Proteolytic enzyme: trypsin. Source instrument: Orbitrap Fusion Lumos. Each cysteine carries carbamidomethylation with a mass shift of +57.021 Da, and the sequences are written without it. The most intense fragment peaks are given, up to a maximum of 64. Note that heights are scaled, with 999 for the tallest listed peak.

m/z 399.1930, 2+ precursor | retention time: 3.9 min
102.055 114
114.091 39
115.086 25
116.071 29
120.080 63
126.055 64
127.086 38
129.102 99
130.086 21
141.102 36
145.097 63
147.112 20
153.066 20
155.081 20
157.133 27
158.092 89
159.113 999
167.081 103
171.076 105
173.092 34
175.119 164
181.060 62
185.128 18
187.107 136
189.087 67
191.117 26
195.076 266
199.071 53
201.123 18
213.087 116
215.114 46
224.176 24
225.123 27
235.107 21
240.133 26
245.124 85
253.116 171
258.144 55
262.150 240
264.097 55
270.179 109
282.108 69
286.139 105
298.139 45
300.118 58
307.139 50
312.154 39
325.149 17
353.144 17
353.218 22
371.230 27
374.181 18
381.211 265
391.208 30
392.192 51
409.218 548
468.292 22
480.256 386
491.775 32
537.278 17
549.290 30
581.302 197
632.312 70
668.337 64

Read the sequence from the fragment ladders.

Given a precursor m/z of 399.1930 and a charge of 2+, the neutral mass equals 796.371 Da.

y series, read from the C-terminus, beginning at water plus a proton (19.018):
y1 175.119: +156.101 = R
y2 262.150: +87.031 = S
y3 409.218: +147.068 = F
y4 480.256: +71.038 = A
y5 581.302: +101.046 = T
y6 668.337: +87.035 = S
How far from the last y ion to MH+? 129.04 = E

Peptide matched to the spectrum: ESTAFSR, computed mass 796.372 Da.

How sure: 99%
Assigned peaks: 175.12 -> y1 | 262.15 -> y2 | 409.22 -> y3 | 480.26 -> y4 | 581.30 -> y5 | 668.34 -> y6 | 158.09 -> y1-NH3 | 245.12 -> y2-NH3 | 391.21 -> y3-H2O | 392.19 -> y3-NH3 | 199.07 -> b2-H2O | 300.12 -> b3-H2O | 102.06 -> a1 | 189.09 -> a2 | 120.08 -> immonium F